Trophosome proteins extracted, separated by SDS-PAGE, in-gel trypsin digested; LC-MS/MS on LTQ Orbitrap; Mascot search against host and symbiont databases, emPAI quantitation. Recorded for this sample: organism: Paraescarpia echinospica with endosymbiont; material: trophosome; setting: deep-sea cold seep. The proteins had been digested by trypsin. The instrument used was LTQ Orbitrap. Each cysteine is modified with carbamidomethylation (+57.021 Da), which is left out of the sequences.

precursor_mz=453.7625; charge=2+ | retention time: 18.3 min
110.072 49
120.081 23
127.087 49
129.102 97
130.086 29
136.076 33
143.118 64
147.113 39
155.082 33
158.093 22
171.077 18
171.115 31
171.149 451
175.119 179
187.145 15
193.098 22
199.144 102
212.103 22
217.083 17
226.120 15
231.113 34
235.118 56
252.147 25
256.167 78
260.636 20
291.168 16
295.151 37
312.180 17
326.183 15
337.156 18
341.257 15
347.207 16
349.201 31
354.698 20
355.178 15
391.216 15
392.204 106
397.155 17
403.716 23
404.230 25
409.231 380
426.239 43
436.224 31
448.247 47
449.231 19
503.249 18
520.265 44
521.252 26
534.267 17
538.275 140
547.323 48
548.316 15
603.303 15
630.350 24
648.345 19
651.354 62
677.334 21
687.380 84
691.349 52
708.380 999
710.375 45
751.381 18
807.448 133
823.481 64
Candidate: VVGIEPHR
Reliability: almost certain
Elemental formula: C40H67N13O11 | Monoisotopic mass: 905.5083 Da | Share of listed intensity explained: 71% | Bond coverage: 7 of 7 | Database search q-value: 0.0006 | Measured neutral mass: 905.510 Da | Order taken from the database: none
Marked peaks: y1 175.12, y2 312.18, y3 409.23, y4 538.28, y5 651.35, y5++ 326.18, y6 708.38, y6++ 354.70, y7 807.45, y7++ 404.23, b2 199.14, b3 256.17, y1-NH3 158.09, y2-NH3 295.15, y3-NH3 392.20, y4-H2O 520.27, y4-NH3 521.25, y4-H2O++ 260.64, y6-NH3 691.35, a2 171.15, internal-PH 235.12, Imm-H 110.07